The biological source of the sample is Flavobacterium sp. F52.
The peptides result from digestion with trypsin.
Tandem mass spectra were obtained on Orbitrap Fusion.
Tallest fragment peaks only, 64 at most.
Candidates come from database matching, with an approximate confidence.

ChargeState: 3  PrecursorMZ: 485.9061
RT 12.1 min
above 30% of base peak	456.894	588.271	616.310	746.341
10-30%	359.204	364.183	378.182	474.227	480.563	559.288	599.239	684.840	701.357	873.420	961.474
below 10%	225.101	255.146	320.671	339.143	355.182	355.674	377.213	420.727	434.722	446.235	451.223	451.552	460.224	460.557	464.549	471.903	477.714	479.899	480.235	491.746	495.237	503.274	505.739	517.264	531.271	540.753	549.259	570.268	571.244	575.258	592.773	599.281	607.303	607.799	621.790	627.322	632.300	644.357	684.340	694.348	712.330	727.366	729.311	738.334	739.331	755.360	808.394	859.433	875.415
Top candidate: SHNRPYLNDSPR (high, 99%)
Mods: none | Chemical formula: C61H94N22O20 | Precursor mass error: -3.4 ppm | Explained intensity: 65% | Backbone bonds with an ion: 9 of 11 | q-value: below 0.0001 | Neutral mass: 1454.696 Da | Order taken from the database: P5-Y6, P11-R12
Ions assigned: 359.204 [y3]; 474.227 [y4]; 588.271 [y5]; 701.357 [y6]; 961.474 [y8]; 559.288 [y9²⁺]; 616.310 [y10²⁺]; 684.840 [y11²⁺]; 456.894 [y11³⁺]; 225.101 [b2]; 339.143 [b3]; 495.237 [b4]; 755.360 [b6]; 378.182 [b6²⁺]; 434.722 [b7²⁺]; 491.746 [b8²⁺]; 549.259 [b9²⁺]; 592.773 [b10²⁺]; 255.146 [y2-NH3]; 570.268 [y5-H2O]; 571.244 [y5-NH3]; 684.340 [y6-NH3]; 607.303 [y10-H2O²⁺]; 607.799 [y10-NH3²⁺]; 575.258 [b5-NH3]; 738.334 [b6-NH3]; 540.753 [b9-NH3²⁺]; 632.300 [b11-H2O²⁺]; 727.366 [a6]; 479.899 [prec-H2O³⁺]; 480.235 [prec-NH3³⁺]